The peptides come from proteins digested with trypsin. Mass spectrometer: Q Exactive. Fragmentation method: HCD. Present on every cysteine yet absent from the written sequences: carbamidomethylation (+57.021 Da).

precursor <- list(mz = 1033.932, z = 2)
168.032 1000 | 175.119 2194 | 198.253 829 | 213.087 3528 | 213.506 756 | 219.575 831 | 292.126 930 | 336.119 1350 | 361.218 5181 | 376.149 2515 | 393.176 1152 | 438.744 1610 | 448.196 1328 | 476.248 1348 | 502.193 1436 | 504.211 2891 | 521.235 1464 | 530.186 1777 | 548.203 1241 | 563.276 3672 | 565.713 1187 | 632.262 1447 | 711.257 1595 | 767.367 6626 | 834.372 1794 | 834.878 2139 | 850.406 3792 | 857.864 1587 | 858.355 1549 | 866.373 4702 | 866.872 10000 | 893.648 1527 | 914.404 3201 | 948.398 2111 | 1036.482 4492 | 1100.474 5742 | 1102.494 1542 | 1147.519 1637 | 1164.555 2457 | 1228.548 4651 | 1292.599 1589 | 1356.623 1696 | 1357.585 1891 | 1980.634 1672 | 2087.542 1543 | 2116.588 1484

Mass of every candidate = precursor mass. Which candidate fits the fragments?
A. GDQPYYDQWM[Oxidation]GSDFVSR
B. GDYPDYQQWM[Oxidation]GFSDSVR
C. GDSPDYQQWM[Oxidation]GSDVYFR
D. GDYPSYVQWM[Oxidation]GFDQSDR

Answer: B
In terms of matched b and y ions, the counts are 6 for A, 13 for B, 1 for C and 3 for D.

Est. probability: 99%
Peak identities: 767.367 is y(7), 1100.474 is y(9), 361.218 is y(3), 866.373 is y(14)^2, 1228.548 is y(10), 1036.482 is y(9)-64, 850.406 is y(8)-64, 563.276 is y(5), 213.087 is int PD, 914.404 is y(8), 504.211 is int PDYQ, 376.149 is int DYP, 175.119 is y(1), 834.878 is y(14)-64^2 M+1, 834.372 is y(14)-64^2, 530.186 is b(5)-18, 1356.623 is y(11), 711.257 is b(6), 1292.599 is y(11)-64, 857.864 is y(14)-17^2, 336.119 is b(3), 476.248 is y(4), 548.203 is b(5), 292.126 is int YQ